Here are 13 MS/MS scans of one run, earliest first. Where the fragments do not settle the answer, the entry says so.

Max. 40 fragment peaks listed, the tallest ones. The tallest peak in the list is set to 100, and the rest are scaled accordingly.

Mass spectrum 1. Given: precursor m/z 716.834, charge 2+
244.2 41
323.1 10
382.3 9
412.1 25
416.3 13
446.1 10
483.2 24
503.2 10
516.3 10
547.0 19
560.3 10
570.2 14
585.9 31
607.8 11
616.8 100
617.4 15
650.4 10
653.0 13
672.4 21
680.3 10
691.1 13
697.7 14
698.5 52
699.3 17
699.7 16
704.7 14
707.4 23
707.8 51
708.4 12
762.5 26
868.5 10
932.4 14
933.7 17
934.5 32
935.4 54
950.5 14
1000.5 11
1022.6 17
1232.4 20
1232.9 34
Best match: [+27.9949]-GPSAAASTGSANQSAK
Probability: 0.40
Other possibilities: -
Measured neutral mass: 1431.653 Da
Annotated peaks:
950.5  y10
547.0  y12^2+
412.1  b5
483.2  b6
570.2  b7
1000.5  b12
932.4  y10-H2O
616.8  y14-H2O^2+
323.1  b4-H2O
707.8  precursor-H2O^2+

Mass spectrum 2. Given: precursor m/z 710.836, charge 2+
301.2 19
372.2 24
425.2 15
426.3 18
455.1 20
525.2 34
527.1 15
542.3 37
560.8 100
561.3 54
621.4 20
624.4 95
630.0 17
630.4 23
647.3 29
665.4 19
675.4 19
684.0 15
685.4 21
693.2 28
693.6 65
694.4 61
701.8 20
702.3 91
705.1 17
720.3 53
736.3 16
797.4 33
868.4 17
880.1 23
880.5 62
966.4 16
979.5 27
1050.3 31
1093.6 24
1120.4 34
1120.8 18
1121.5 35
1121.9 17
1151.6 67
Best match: N[+0.9840]GQPGPSSAPPPADK
Probability: 0.45
Other possibilities: -
Measured neutral mass: 1419.657 Da
Annotated peaks:
527.1  y5
624.4  y6
966.4  y10
1120.4  y12
560.8  y12^2+
301.2  b3
455.1  b5
797.4  b9
621.4  b7-H2O
701.8  precursor-H2O^2+

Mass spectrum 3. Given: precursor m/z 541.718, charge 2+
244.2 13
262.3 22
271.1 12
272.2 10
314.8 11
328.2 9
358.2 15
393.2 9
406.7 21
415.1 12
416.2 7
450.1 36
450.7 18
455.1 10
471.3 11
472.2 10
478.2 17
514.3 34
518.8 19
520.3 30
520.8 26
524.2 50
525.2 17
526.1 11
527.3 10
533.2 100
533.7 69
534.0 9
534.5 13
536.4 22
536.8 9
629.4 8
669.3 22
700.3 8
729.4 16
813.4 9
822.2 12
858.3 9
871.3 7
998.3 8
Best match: [+27.9949]-GGAGGSGSMMSR
Probability: 0.90
Other possibilities: -
Modifications: formylation on the N-terminus; Share of listed intensity explained: 22%; Organism: Prymnesium parvum; Measured neutral mass: 1081.421 Da
Annotated peaks:
262.3  y2
393.2  y3
524.2  y4
406.7  y8^2+
271.1  b4
328.2  b5
415.1  b6
244.2  y2-H2O
525.2  y4 isotope

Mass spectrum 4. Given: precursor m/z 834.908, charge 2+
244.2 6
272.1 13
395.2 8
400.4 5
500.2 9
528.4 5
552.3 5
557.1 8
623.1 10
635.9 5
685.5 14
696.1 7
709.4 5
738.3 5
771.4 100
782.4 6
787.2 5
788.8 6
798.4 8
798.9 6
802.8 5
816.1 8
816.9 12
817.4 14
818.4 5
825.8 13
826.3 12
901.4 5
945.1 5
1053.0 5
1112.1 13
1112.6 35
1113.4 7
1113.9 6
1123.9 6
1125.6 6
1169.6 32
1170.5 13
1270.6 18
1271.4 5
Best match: AVEVTGPN[+0.9840]GDTVQGAPR
Probability: 0.80
Other possibilities: AVEVTGPNGDTVQ[+0.9840]GAPR (0.10)
Organism: Prymnesium parvum; Measured neutral mass: 1667.801 Da
Annotated peaks, taking the likeliest candidate:
528.4  y5
1112.6  y11
1169.6  y12
1270.6  y13
635.9  y13^2+
685.5  y14^2+
500.2  b5
557.1  b6
798.4  a9
272.1  y2 or a3
825.8  precursor-H2O^2+
1113.4  y11 isotope
1170.5  y12 isotope
1271.4  y13 isotope

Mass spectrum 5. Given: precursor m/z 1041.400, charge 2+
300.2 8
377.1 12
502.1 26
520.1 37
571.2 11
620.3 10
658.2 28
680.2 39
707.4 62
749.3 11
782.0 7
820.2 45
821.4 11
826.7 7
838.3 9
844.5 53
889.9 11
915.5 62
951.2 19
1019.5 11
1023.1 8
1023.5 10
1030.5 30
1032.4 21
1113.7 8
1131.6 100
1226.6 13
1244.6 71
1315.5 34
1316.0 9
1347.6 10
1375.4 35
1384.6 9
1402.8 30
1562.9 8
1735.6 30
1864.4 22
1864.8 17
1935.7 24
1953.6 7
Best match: C[+39.9949]C[+57.0215]SEC[+57.0215]SALTDAHSC[+57.0215]IEAK
Probability: 0.90
Other possibilities: -
Modifications: cyclised carbamidomethylation on C1, carbamidomethylation on C2, carbamidomethylation on C5 and carbamidomethylation on C14; Share of listed intensity explained: 88%; Organism: Prymnesium parvum; Measured neutral mass: 2080.785 Da
Annotated peaks:
620.3  y5
707.4  y6
844.5  y7
915.5  y8
1030.5  y9
1131.6  y10
1244.6  y11
1315.5  y12
658.2  y12^2+
1402.8  y13
1562.9  y14
782.0  y14^2+
889.9  y16^2+
520.1  b4
680.2  b5
838.3  b7
951.2  b8
1375.4  b12
1735.6  b15
1864.4  b16
1935.7  b17
826.7  y7-H2O
1226.6  y11-H2O
1384.6  y13-H2O
502.1  b4-H2O
749.3  b6-H2O
820.2  b7-H2O
1347.6  a12
1032.4  precursor-H2O^2+

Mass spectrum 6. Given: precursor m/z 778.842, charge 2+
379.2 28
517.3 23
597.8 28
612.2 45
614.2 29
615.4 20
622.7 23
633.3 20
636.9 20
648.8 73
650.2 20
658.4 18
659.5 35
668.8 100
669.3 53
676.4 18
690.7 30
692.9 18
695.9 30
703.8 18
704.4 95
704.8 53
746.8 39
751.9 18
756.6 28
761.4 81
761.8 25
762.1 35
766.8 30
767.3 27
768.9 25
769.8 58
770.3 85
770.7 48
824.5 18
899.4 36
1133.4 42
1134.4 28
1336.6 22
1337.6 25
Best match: FLYSM[+15.9949]EGVNHAAAM
Probability: 0.99
Other possibilities: -
Modifications: oxidation on M5; Share of listed intensity explained: 37%; Organism: Prymnesium parvum; Measured neutral mass: 1555.669 Da; Termini: one end was not made by the enzyme
Annotated peaks:
614.2  y6
899.4  y9
1133.4  y11
648.8  y12^2+
658.4  b5
597.8  b10^2+
633.3  b11^2+
1336.6  b12
668.8  b12^2+
704.4  b13^2+
769.8  precursor-H2O^2+
1134.4  y11 isotope

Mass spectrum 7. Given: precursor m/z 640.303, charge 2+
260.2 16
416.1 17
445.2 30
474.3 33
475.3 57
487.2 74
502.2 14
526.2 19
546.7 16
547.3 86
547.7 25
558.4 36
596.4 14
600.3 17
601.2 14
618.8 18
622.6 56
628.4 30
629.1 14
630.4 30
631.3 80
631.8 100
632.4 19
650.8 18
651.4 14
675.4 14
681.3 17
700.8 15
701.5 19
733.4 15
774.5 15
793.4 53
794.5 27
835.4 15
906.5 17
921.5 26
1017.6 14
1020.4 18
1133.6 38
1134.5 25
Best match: [+27.9949]-GLC[+57.0215]GAYNANAIK
Probability: 0.90
Other possibilities: -
Modifications: formylation on the N-terminus and carbamidomethylation on C3; Share of listed intensity explained: 38%; Organism: Prymnesium parvum; Measured neutral mass: 1278.591 Da
Annotated peaks:
260.2  y2
445.2  y4
630.4  y6
793.4  y7
921.5  y9
416.1  b4
487.2  b5
835.4  b8
1020.4  b10
1133.6  b11
631.3  precursor-H2O^2+
794.5  y7 isotope
1134.5  b11 isotope

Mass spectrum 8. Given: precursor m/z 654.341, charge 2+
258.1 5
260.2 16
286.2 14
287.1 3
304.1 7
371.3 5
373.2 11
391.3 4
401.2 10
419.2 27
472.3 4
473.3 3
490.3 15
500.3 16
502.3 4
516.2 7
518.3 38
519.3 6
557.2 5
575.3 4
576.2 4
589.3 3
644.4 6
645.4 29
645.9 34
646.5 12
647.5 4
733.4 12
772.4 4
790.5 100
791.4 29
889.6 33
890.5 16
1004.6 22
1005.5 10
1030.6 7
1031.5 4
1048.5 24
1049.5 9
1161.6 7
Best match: [+27.9949]-KFDVGSGSIELK
Probability: 0.90
Other possibilities: -
Modifications: formylation on the N-terminus; Share of listed intensity explained: 84%; Organism: Prymnesium parvum; Measured neutral mass: 1306.667 Da
Annotated peaks:
260.2  y2
502.3  y4
589.3  y5
733.4  y7
790.5  y8
889.6  y9
1004.6  y10
304.1  b2
419.2  b3
518.3  b4
575.3  b5
1048.5  b10
1161.6  b11
371.3  y3-H2O
772.4  y8-H2O
286.2  b2-H2O
401.2  b3-H2O
500.3  b4-H2O
557.2  b5-H2O
644.4  b6-H2O
1030.6  b10-H2O
391.3  a3
490.3  a4
645.4  precursor-H2O^2+
519.3  b4 isotope
791.4  y8 isotope
890.5  y9 isotope
1005.5  y10 isotope
1049.5  b10 isotope

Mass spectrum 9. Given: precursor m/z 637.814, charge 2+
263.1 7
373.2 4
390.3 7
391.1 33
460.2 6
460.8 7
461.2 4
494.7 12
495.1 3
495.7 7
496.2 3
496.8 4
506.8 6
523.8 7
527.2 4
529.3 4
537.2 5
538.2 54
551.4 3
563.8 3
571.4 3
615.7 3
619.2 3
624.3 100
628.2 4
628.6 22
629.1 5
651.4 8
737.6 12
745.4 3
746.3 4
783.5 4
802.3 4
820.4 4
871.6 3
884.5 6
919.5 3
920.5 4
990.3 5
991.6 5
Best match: [+27.9949]-YAQFIPHSAGR
Probability: 0.85
Other possibilities: -
Modifications: formylation on the N-terminus; Share of listed intensity explained: 65%; Organism: Prymnesium parvum; Measured neutral mass: 1273.613 Da
Annotated peaks:
390.3  y4
624.3  y6
737.6  y7
884.5  y8
506.8  y9^2+
263.1  b2
391.1  b3
538.2  b4
651.4  b5
628.6  precursor-H2O^2+

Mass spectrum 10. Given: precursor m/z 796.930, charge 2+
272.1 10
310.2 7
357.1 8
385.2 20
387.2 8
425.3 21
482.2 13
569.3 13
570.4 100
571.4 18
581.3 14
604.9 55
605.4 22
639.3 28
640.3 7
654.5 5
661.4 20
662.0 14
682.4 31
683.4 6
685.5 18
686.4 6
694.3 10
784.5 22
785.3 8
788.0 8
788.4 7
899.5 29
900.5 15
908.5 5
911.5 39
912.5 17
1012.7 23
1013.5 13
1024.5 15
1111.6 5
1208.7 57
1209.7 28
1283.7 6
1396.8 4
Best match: [+27.9949]-QDLPVIDVDPAVKR
Probability: 0.90
Other possibilities: -
Modifications: formylation on the N-terminus; Share of listed intensity explained: 66%; Organism: Prymnesium parvum; Measured neutral mass: 1591.845 Da
Annotated peaks:
570.4  y5
685.5  y6
784.5  y7
899.5  y8
1012.7  y9
1111.6  y10
1208.7  y11
604.9  y11^2+
661.4  y12^2+
272.1  b2
385.2  b3
482.2  b4
581.3  b5
694.3  b6
908.5  b8
357.1  a3
788.0  precursor-H2O^2+
571.4  y5 isotope
686.4  y6 isotope
900.5  y8 isotope
1013.5  y9 isotope
1209.7  y11 isotope

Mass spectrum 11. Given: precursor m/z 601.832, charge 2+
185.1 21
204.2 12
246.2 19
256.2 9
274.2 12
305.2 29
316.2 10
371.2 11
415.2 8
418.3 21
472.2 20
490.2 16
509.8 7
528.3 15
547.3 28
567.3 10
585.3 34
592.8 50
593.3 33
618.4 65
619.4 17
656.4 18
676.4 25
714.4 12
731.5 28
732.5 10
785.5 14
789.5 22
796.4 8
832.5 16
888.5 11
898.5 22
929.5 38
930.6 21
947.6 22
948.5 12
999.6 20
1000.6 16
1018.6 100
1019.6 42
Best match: AIADTLAELTGK
Probability: 0.99
Other possibilities: -
Modifications: none; Share of listed intensity explained: 72%; Organism: Prymnesium parvum; Measured neutral mass: 1201.649 Da; Termini: one end was not made by the enzyme
Annotated peaks:
204.2  y2
305.2  y3
418.3  y4
547.3  y5
618.4  y6
731.5  y7
832.5  y8
947.6  y9
1018.6  y10
509.8  y10^2+
185.1  b2
256.2  b3
371.2  b4
472.2  b5
585.3  b6
656.4  b7
785.5  b8
898.5  b9
999.6  b10
714.4  y7-NH3
567.3  b6-H2O
592.8  precursor-H2O^2+
619.4  y6 isotope
732.5  y7 isotope
948.5  y9 isotope
1019.6  y10 isotope

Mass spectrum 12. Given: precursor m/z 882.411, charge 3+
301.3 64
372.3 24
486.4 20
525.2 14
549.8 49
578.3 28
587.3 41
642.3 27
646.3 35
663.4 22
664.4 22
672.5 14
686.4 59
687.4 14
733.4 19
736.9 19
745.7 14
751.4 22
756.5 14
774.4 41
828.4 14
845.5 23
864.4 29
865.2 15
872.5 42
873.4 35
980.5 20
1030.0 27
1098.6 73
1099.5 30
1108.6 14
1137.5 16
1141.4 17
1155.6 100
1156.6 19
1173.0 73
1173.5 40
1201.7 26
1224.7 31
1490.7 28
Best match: SGN[+0.9840]GLLKDPEEDSFGPEWVTNAPGK
Probability: 0.80
Other possibilities: -
Measured neutral mass: 2644.211 Da
Annotated peaks:
301.3  y3
372.3  y4
486.4  y5
587.3  y6
686.4  y7
872.5  y8
1098.6  y10
549.8  y10^2+
1155.6  y11
578.3  y11^2+
1108.6  y20^2+
1141.4  b11
672.5  b13^2+
1490.7  b14
745.7  b14^2+
774.4  b15^2+
980.5  b18^2+
1030.0  b19^2+
1137.5  b21^2+
1173.0  b22^2+
525.2  b6-H2O
663.4  b13-H2O^2+
736.9  b14-H2O^2+
687.4  y7 isotope
1099.5  y10 isotope
1156.6  y11 isotope

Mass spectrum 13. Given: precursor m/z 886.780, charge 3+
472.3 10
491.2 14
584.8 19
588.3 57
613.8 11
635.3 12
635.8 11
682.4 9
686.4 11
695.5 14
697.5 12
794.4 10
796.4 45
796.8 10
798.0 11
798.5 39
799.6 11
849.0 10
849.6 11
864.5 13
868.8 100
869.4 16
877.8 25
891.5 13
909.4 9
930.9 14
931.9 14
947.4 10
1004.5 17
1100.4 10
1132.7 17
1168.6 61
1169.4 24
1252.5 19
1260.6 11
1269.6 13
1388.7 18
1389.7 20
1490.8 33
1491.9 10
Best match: [+27.9949]-RGDNILVLTDTYTPSGEPLPTNTR
Probability: 0.30
Other possibilities: -
Measured neutral mass: 2657.318 Da
Annotated peaks:
491.2  y4
588.3  y5
798.5  y7
1168.6  y11
584.8  y11^2+
1269.6  y12
635.3  y12^2+
697.5  b6
796.4  b7
613.8  b11^2+
1389.7  b12
695.5  b12^2+
1490.8  b13
794.4  b14^2+
930.9  b17^2+
891.5  b8-H2O
686.4  b12-H2O^2+
909.4  b8 or y8-H2O
799.6  y7 isotope
1169.4  y11 isotope
1491.9  b13 isotope

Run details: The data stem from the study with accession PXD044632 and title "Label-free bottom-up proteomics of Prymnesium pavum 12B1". Species of origin: Prymnesium parvum. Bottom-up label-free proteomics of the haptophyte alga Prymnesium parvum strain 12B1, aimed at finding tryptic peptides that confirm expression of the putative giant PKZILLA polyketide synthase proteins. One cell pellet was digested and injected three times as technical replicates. Experimental condition: strain: 12B1; material: lyophilized cell pellet; extract: tryptic peptides (urea/SDS lysate). Proteolytic enzyme: trypsin. Instrument and fragmentation method: Orbitrap Fusion, CID. Fragment m/z values are accurate only to about 0.5.